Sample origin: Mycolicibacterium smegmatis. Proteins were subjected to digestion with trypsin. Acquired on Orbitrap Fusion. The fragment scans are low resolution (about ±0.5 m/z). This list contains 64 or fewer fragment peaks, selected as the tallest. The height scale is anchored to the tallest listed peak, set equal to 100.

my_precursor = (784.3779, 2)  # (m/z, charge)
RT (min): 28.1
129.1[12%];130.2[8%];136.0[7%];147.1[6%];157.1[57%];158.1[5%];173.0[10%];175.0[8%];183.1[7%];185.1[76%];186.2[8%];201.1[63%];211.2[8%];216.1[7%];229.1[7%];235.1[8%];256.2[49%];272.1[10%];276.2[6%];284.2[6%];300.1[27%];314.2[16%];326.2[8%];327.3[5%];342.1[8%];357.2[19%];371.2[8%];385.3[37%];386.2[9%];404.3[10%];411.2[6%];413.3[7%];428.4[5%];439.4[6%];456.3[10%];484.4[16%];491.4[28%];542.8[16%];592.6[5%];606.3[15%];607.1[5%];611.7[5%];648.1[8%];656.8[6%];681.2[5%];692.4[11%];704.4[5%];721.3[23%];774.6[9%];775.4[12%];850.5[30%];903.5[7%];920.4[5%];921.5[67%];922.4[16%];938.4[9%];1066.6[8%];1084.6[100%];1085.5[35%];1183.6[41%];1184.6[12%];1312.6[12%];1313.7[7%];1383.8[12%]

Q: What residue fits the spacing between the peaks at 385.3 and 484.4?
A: Measured gap 99.1 versus residue mass 99.1: a match to valine (V).

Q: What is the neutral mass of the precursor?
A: 1566.741 Da, which is the difference m/z − 1.00728 multiplied by 2.

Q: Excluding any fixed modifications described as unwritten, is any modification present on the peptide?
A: No.

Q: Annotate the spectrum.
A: 147.1 -> y1 +K; 276.2 -> y2 +E; 404.3 -> y3 +K; 491.4 -> y4 +S; 606.3 -> y5 +D; 721.3 -> y6 +D; 850.5 -> y7 +E; 921.5 -> y8 +A; 1084.6 -> y9 +Y; 542.8 -> y9++; 1183.6 -> y10 +V; 592.6 -> y10++; 1312.6 -> y11 +E; 656.8 -> y11++; 1383.8 -> y12 +A; 692.4 -> y12++; 185.1 -> b2 +AL; 256.2 -> b3 +A; 385.3 -> b4 +E; 484.4 -> b5 +V; 129.1 -> y1-H2O; 704.4 -> y6-NH3; 903.5 -> y8-H2O; 648.1 -> y11-H2O++; 157.1 -> a2; 357.2 -> a4; 456.3 -> a5; 775.4 -> parent-H2O++; 136.0 -> Imm-Y; 386.2 -> b4 iso1; 922.4 -> y8 iso1; 1085.5 -> y9 iso1; 1184.6 -> y10 iso1; 1313.7 -> y11 iso1

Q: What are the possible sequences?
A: ALAEVYAEDDSKEK (99%)